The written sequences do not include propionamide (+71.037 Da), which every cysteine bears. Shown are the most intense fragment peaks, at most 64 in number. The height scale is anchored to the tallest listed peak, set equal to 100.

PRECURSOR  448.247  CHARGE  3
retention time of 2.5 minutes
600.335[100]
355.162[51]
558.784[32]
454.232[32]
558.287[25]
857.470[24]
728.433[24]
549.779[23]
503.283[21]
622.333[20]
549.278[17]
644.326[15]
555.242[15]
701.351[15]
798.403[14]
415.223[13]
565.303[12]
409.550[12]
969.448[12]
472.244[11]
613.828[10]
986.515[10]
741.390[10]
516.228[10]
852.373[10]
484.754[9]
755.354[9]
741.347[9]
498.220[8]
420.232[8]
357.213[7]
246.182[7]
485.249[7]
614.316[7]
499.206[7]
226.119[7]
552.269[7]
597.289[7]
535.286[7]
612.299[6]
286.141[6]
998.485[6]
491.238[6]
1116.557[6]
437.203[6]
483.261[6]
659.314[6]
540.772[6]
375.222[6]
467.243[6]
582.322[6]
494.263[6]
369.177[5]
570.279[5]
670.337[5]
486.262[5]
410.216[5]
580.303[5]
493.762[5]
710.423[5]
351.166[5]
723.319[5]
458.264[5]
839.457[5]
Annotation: 226.119 is internal PQ, 246.182 is y2, 355.162 is internal PQE, 357.213 is b3, 375.222 is y3, 415.223 is y10+++, 420.232 is y7-H2O++, 454.232 is internal PQEV, 458.264 is a4, 484.754 is b8++, 485.249 is y8-NH3++, 486.262 is b4, 493.762 is y8++, 494.263 is y8++ isotope, 503.283 is y4, 516.228 is internal KEEE, 540.772 is b9-NH3++, 549.278 is b9++, 549.779 is b9++ isotope, 558.287 is y9++, 558.784 is y9++ isotope, 582.322 is y5-H2O, 597.289 is b5-H2O, 600.335 is y5, 622.333 is y10++, 710.423 is y6-H2O, 728.433 is y6, 839.457 is y7-H2O, 857.470 is y7, 986.515 is y8
Candidate peptides:
1) VKEEEKPQEVK (confidence 0.99)
Calculated monoisotopic mass: 1341.7140 Da
Explained intensity: 64%
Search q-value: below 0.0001
Precursor neutral mass: 1341.719 Da
Cleavage: one end was not made by the enzyme

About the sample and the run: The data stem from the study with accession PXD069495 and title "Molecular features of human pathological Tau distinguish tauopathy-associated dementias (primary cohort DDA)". Sample species: Homo sapiens. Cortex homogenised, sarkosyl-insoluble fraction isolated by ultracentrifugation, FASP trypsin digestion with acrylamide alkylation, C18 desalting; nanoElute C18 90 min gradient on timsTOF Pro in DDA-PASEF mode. Sample conditions: material: cerebral cortex; clinical group: Alzheimer disease; extract: sarkosyl-insoluble fraction. Digestion: trypsin. Data were collected on timsTOF Pro.